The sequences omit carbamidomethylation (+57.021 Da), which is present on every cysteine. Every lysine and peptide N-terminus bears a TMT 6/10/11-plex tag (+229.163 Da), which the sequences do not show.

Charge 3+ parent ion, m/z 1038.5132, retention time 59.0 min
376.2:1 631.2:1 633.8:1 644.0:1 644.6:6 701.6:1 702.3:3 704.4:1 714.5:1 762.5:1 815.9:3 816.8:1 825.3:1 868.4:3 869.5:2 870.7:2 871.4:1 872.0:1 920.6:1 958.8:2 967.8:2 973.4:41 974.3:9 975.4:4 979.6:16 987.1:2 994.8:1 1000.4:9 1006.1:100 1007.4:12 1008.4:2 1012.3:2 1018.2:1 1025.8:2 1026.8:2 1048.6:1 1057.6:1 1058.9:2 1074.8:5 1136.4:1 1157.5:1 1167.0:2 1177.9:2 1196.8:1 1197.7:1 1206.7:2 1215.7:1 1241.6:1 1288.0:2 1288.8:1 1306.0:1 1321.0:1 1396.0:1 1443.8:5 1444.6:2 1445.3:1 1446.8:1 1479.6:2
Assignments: 644.6 y7(2+) | 1074.8 y15(2+) | 1206.7 y17(2+) +PS[+79.9663] | 870.7 y12-H3PO4(2+) | 868.4 b7-H3PO4 | 1006.1 precursor-H3PO4(3+) | 869.5 b7-H3PO4 iso1
Shortlist:
- ENSAAPS[+79.9663]PGRPQSAS[+79.9663]PAKEEQK 75%
- ENSAAPSPGRPQS[+79.9663]AS[+79.9663]PAKEEQK 20%
- ENSAAPS[+79.9663]PGRPQS[+79.9663]ASPAKEEQK 5%
Measured neutral mass: 3112.518 Da

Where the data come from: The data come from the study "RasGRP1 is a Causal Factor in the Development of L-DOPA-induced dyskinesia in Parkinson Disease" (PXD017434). Species: Mus musculus. Sample conditions: material: striatum; treatment: L-DOPA; extract: phosphopeptide enrichment (Fe-NTA). enzyme=trypsin. Instrument = Orbitrap Fusion; fragmentation = CID. Fragment tolerance: 0.5 m/z.